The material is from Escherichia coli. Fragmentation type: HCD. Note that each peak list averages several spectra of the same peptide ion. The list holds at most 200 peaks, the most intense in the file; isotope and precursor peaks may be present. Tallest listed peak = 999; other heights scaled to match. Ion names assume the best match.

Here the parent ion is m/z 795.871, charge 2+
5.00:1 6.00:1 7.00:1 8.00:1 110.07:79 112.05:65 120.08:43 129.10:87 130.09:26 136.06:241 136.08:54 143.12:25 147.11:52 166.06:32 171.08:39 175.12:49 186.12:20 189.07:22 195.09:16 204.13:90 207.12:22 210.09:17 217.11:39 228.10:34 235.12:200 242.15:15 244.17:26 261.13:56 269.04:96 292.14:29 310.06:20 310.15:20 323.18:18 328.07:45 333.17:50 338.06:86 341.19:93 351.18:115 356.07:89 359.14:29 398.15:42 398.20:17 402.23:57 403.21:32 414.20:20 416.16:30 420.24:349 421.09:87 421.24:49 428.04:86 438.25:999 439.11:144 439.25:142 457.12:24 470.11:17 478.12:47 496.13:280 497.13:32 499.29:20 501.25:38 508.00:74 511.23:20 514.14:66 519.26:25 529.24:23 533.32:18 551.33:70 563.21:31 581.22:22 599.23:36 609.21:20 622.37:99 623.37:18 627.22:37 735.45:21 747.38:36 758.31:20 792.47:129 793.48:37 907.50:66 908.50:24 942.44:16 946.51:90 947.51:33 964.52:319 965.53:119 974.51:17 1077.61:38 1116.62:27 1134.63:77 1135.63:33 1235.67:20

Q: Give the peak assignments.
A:
438.25: y4
420.24: y4-H2O
964.52: y10
496.13: b5-H2O
235.12: int(PH)
439.11: b4-H2O
439.25: y4 isotope
792.47: y8
965.53: y10 isotope
622.37: y6
341.19: y3
204.13: y2
356.07: b3
129.10: y1-H2O
338.06: b3-H2O
110.07: immonium H
1134.63: y12
551.33: y5
514.14: b5
907.50: y9
147.11: y1
421.24: y4-H2O isotope
328.07: a3
1077.61: y11
793.48: y8 isotope
627.22: b6
599.23: a6
1135.63: y12 isotope
497.13: b5-H2O isotope
416.16: b5-H3PO4
359.14: b4-H3PO4
292.14: int(PHG)
130.09: y1-NH3
457.12: b4
908.50: y9 isotope
529.24: b6-H3PO4
207.12: int(PH-CO)
189.07: b2
735.45: y7
758.31: b9-H3PO4
609.21: b6-H2O
186.12: y2-H2O
1235.67: y13
323.18: y3-H2O
623.37: y6 isotope
195.09: int(HG)
942.44: b11-H3PO4
242.15: int(GIA)

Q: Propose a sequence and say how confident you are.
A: MGS[Phospho]TGIGN[Deamidated]GIAIPHGK - 0.99

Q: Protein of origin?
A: Nitrogen regulatory protein (ptsN, P69829), residues 60 to 75.

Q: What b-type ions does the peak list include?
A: b2, b3, b4, b5 and b6.